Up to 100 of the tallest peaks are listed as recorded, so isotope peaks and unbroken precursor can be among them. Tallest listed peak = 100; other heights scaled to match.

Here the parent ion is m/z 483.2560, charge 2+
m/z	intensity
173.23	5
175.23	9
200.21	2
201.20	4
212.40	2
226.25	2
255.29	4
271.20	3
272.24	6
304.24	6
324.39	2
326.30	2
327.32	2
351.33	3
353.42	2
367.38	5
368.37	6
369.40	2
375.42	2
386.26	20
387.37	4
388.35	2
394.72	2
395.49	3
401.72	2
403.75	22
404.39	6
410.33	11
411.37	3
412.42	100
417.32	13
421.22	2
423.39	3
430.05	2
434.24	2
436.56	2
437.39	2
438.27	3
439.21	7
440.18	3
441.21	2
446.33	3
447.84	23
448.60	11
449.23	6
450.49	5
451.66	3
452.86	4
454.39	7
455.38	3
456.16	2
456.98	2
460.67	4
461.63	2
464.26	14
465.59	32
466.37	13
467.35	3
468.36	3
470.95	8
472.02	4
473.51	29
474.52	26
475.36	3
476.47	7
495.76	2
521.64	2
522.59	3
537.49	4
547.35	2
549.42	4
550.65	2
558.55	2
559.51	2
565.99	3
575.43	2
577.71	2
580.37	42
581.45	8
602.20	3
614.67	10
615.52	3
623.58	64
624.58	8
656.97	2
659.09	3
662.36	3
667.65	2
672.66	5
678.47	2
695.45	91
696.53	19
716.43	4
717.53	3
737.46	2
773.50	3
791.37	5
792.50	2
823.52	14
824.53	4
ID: AAKDYIER 0.99
Mods: none | Monoisotopic mass: 964.4978 Da | Mass error: -0.4 ppm | Intensity explained: 45% | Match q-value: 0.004 | Neutral mass: 964.497 Da | Cleavage: one end was not made by the enzyme
What each peak is:
ion	m/z
y(1)	175.23
b(3)	271.20
y(2)	304.24
b(4)	386.26
b(4) M+1	387.37
y(6)(2+)	412.42
y(3)	417.32
y(7)(2+)	447.84
b(5)	549.42
y(4)	580.37
y(4) M+1	581.45
b(6)	662.36
y(5)	695.45
y(5) M+1	696.53
b(7)-H2O	773.50
b(7)	791.37
b(7) M+1	792.50
y(6)	823.52
y(6) M+1	824.53

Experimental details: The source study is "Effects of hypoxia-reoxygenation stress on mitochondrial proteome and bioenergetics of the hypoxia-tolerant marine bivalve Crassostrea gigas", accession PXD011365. The specimen is from Magallana gigas. Sample conditions: material: gill mitochondria. Enzymatic digestion was performed using trypsin. Fragmented by CID. MS2 resolution: low (0.5 m/z tolerance).